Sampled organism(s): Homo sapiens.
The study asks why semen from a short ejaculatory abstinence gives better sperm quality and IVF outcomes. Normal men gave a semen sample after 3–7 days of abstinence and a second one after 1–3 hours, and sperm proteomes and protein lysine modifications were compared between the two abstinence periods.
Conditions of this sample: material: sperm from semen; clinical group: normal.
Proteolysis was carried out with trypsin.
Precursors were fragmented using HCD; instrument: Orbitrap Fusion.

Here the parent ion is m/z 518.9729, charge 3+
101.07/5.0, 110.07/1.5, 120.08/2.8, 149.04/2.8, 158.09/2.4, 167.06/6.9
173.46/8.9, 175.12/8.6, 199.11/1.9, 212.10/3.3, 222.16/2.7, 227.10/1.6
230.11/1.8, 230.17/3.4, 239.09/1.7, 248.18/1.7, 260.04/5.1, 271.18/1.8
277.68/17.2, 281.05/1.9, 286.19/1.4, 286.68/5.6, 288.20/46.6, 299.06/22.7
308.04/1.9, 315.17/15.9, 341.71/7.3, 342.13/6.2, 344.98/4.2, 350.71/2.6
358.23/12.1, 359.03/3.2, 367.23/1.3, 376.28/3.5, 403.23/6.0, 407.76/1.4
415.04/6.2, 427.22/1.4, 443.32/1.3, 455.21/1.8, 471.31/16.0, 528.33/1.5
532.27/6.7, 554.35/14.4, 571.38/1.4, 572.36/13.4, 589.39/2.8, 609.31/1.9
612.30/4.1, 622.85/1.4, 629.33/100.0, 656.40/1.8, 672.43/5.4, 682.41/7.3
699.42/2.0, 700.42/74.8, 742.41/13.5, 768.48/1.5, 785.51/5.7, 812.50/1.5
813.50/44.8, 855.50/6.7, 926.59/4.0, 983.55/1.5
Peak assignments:
175.12: y1 +R
288.20: y2 +L
403.23: y3 +D
532.27: y4 +E
629.33: y5 +P
315.17: y5++
742.41: y6 +L
855.50: y7 +L
983.55: y8 +Q
358.23: b1 +(+229.16)-Q
471.31: b2 +I
572.36: b3 +T
700.42: b4 +Q
813.50: b5 +L
926.59: b6 +L
158.09: y1-NH3
271.18: y2-NH3
612.30: y5-NH3
554.35: b3-H2O
682.41: b4-H2O
443.32: a2
672.43: a4
785.51: a5
199.11: internal PE-CO
212.10: internal TQ-H2O
227.10: internal PE
230.11: internal TQ
342.13: internal PED
455.21: internal LPED
101.07: imm(Q)
230.17: whole tag
Likeliest peptide: (+229.16)-QITQLLPEDLR
Estimated confidence: 99%
Modified residues: a TMT 6/10/11-plex tag on the N-terminus
Explained intensity: 77%
Cleavages seen: 10 of 10
Taxon: Homo sapiens
Neutral mass: 1553.897 Da
Residues whose order the peaks leave open: none